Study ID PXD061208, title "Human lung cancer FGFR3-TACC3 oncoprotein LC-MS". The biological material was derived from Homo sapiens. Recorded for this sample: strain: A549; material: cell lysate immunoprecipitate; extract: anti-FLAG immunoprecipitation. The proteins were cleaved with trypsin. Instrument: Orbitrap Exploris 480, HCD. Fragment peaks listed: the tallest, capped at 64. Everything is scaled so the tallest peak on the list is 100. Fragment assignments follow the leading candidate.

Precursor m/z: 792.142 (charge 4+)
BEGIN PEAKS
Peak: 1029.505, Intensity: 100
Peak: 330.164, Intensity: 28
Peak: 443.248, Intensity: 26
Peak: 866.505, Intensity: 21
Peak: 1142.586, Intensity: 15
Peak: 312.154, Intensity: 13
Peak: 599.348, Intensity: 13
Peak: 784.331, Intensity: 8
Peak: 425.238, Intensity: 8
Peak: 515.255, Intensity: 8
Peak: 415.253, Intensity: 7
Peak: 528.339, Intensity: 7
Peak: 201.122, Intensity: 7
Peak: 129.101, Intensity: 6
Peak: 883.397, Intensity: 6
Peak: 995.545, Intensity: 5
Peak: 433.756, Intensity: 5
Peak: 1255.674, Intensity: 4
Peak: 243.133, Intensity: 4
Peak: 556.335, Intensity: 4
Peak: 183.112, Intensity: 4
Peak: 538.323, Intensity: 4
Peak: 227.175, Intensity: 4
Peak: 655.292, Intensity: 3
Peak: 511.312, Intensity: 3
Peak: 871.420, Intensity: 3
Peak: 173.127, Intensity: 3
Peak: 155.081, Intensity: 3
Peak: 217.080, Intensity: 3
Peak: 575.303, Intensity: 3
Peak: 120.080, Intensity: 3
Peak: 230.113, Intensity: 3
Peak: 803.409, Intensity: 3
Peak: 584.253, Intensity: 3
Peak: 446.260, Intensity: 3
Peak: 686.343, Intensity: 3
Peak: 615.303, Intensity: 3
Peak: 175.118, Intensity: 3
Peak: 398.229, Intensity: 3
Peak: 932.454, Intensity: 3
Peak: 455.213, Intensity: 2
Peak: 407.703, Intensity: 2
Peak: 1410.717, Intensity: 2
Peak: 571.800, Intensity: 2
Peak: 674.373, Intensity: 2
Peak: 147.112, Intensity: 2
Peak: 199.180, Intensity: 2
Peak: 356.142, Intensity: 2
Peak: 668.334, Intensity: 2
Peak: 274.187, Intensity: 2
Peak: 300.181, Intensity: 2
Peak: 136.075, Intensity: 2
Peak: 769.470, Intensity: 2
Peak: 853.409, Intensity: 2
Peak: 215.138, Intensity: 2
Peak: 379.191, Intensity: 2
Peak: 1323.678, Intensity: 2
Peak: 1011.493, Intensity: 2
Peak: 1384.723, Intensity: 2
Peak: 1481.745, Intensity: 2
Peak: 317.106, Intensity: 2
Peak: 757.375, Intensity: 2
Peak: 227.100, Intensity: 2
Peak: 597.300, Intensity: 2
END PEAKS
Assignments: -
Call: no reliable match